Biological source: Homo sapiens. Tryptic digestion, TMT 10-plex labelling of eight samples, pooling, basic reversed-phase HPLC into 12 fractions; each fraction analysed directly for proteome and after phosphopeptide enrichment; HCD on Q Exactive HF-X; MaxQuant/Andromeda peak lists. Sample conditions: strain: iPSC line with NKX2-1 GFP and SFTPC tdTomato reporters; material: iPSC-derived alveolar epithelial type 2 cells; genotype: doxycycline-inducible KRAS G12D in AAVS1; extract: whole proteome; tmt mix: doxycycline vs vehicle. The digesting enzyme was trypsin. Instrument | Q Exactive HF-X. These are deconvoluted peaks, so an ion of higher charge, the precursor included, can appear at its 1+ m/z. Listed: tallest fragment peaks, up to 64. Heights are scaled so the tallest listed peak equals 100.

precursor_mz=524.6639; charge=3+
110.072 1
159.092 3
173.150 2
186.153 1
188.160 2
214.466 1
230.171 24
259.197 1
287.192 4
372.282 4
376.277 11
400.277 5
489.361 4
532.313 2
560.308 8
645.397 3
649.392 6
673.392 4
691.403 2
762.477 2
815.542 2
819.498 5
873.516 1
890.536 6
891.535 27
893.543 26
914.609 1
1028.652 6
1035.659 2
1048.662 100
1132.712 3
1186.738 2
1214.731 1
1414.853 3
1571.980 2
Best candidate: [+229.1629]-K[+229.1629]VYFAEK[+229.1629] - 0.60; else [+229.1629]-GIARHYRIK[+229.1629] - 0.10; else something unlisted - 0.30
Observed mass: 1570.970 Da
Matched peaks for the leading candidate:
230.171	cleaved tag
376.277	y1+
1571.980	precursor+